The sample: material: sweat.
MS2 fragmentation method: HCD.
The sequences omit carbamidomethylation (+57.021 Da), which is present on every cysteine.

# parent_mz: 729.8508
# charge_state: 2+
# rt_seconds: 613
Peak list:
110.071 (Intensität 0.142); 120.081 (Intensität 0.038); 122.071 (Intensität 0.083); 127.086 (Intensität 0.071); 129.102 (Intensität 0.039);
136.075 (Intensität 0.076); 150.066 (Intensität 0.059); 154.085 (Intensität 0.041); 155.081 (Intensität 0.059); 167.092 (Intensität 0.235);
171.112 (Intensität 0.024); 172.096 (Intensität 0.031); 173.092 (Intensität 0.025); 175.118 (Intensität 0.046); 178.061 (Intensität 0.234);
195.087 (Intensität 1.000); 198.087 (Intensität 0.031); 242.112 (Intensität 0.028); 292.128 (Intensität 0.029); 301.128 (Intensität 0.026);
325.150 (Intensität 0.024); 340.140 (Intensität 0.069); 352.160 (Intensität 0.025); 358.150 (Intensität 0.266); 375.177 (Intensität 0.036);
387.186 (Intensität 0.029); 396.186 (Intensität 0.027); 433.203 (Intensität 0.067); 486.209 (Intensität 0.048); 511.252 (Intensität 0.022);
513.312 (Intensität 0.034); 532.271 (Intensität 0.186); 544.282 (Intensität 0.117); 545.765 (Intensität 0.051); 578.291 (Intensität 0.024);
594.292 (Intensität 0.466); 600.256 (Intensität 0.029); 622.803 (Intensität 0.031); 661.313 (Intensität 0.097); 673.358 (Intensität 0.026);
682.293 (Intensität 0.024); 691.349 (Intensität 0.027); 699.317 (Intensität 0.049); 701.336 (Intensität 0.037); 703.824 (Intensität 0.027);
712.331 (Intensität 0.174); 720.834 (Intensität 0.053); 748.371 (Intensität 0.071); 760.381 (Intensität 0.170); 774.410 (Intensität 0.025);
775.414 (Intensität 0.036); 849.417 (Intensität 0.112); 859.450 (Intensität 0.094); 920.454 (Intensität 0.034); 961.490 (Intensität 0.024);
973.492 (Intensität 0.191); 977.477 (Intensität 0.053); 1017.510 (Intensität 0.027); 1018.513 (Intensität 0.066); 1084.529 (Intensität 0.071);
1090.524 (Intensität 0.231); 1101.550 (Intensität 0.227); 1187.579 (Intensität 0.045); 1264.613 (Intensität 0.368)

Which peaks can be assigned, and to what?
{"433.203": "y(3)", "532.271": "y(4)", "661.313": "y(5)", "760.381": "y(6)", "859.450": "y(7)", "973.492": "y(8)", "1101.550": "y(9)", "1264.613": "y(10)", "701.336": "y(11)++", "195.087": "b(2)", "358.150": "b(3)", "486.209": "b(4)", "600.256": "b(5)", "699.317": "b(6)", "1084.529": "y(9)-NH3", "340.140": "b(3)-H2O", "682.293": "b(6)-NH3", "167.092": "a(2)", "292.128": "internal-YQ", "301.128": "internal-HY", "110.071": "imm(H)", "136.075": "imm(Y)"}

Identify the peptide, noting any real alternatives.
GHYQNVVEVREE (99%)

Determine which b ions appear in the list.
b2, b3, b4, b5 and b6.

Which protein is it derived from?
Semenogelin-1 (SEMG1, P04279), residues 218 to 229.